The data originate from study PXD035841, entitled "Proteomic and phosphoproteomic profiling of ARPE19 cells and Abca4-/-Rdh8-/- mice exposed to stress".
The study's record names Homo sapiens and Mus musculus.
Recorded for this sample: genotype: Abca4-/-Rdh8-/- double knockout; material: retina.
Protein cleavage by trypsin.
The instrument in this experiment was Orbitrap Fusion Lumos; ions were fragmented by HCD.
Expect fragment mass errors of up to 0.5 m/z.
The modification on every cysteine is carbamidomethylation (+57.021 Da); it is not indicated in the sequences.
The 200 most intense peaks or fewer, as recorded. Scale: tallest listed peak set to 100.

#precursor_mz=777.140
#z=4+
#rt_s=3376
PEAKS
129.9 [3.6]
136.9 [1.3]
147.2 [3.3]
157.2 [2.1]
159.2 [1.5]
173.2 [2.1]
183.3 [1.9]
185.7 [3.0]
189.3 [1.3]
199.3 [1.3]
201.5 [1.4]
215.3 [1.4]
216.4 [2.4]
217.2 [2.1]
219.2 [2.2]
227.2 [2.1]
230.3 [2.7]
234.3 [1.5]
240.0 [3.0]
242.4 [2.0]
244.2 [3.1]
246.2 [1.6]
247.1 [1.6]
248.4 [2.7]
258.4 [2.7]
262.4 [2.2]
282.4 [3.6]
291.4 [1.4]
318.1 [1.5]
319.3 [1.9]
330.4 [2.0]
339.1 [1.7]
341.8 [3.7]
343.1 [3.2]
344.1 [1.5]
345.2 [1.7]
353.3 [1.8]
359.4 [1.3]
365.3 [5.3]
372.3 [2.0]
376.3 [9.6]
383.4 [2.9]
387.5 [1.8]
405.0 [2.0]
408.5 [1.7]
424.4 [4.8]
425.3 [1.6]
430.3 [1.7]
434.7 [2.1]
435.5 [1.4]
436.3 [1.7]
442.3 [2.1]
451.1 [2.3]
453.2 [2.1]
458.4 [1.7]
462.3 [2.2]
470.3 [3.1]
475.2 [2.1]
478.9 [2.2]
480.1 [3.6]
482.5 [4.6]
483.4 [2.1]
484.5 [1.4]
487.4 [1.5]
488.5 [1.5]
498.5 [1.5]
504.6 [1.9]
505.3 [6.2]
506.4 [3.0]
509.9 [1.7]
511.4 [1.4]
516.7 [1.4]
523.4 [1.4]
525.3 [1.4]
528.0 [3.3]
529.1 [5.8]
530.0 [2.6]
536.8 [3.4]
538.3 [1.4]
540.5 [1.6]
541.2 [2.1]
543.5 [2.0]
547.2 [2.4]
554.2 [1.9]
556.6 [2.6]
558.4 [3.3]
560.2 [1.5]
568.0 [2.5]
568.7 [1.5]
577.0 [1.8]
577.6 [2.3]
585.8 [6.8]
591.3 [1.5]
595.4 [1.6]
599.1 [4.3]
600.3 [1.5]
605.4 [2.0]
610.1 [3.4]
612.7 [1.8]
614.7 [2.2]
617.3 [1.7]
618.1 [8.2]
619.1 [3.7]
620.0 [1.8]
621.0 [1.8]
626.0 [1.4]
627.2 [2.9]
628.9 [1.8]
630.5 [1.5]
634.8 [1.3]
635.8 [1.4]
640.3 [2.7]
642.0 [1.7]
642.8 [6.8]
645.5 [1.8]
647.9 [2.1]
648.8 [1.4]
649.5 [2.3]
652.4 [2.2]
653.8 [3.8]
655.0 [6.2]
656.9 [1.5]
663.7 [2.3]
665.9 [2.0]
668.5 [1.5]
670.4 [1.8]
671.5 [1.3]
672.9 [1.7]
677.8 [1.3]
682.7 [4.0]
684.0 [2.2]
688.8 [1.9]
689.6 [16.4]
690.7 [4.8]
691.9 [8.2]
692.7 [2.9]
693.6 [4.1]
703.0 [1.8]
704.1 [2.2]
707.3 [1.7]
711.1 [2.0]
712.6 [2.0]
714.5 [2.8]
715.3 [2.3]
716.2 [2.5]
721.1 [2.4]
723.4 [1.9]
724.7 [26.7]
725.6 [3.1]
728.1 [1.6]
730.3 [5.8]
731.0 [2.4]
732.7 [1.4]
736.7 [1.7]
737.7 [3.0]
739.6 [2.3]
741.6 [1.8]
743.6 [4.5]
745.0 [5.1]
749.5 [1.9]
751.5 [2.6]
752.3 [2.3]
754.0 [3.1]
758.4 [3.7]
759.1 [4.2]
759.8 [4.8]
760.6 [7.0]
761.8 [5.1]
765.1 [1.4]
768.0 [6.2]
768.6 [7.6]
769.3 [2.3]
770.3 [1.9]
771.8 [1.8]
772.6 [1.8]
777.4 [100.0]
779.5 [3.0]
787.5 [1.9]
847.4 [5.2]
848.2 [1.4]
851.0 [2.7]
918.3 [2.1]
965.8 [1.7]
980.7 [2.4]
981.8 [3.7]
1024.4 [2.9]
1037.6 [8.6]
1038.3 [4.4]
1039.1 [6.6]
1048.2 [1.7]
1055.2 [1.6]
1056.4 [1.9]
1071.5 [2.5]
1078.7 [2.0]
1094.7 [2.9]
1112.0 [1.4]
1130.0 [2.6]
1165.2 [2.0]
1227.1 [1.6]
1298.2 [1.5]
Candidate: LQGHTDVVISTACHPTENIIASAALENDK as its M+1 isotope
Match confidence: strong
Modifications: only the fixed ones | Calculated monoisotopic mass: 3103.5244 Da | Precursor neutral mass: 3104.531 Da (M+1 peak)
Ions assigned: [(689.6, "y6"), (376.3, "y3"), (1037.6, "b19 2+"), (691.9, "b13 2+"), (618.1, "y5"), (505.3, "y4"), (847.4, "y8"), (745.0, "y14 2+"), (690.7, "y6 iso1"), (482.5, "b9 2+"), (619.1, "y5 iso1"), (147.2, "y1"), (751.5, "b7"), (1071.5, "y20 2+"), (652.4, "b6"), (262.4, "y2"), (242.4, "b2"), (436.3, "b4"), (848.2, "y8 iso1")]